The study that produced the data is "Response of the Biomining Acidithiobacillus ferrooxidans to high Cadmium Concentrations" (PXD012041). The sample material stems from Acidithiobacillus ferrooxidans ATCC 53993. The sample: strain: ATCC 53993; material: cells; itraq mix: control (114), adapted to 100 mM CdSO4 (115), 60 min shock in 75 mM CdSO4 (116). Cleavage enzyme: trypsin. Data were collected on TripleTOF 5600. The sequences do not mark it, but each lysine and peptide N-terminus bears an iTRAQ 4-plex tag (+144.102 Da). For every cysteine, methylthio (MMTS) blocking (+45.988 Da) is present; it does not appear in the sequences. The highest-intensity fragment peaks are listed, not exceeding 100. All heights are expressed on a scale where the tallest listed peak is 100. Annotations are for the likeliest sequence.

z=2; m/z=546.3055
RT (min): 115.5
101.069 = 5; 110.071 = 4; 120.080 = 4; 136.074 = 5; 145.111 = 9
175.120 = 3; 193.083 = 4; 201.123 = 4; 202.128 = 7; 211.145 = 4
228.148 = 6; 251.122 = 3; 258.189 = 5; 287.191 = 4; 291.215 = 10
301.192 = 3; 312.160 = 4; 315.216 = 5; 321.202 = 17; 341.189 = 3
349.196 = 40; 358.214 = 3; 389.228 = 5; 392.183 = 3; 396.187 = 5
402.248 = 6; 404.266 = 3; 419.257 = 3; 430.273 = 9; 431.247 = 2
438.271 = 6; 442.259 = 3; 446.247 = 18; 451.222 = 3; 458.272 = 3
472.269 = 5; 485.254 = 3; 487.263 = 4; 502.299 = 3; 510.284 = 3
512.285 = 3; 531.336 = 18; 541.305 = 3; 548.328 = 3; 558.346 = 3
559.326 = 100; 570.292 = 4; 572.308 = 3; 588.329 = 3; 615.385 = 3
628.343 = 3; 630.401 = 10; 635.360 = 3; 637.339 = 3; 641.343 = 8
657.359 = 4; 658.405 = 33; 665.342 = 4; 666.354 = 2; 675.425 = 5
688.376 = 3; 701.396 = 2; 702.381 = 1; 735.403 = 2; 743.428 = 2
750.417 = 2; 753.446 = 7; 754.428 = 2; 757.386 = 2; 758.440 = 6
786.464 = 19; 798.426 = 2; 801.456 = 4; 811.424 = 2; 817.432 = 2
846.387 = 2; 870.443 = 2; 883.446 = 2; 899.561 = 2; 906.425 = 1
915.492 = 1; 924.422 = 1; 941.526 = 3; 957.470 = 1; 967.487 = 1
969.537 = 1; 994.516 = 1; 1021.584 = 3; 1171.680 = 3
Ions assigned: 193.083 [y2], 743.428 [y7], 202.128 [b1], 349.196 [b2], 446.247 [b3], 559.326 [b4], 658.405 [b5], 786.464 [b6], 899.561 [b7], 969.537 [b8-NH3], 321.202 [a2], 531.336 [a4], 201.123 [internal LS], 211.145 [internal PL], 358.214 [internal FPL], 438.271 [internal PLVQ], 101.069 [imm Q], 120.080 [imm F], 145.111 [intact tag]
Best match: GFPLVQLSS 0.98
Modified residues: only the fixed ones
Molecular formula: C48[13C]3H82N11[15N]O14
Matched intensity: 55%
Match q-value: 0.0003
Protein: Rhodanese-like domain-containing protein (DN052_09145, A0A2W1KMP7)
Organism: Acidithiobacillus ferrooxidans
Precursor neutral mass: 1090.596 Da
Residues the ladder does not order: none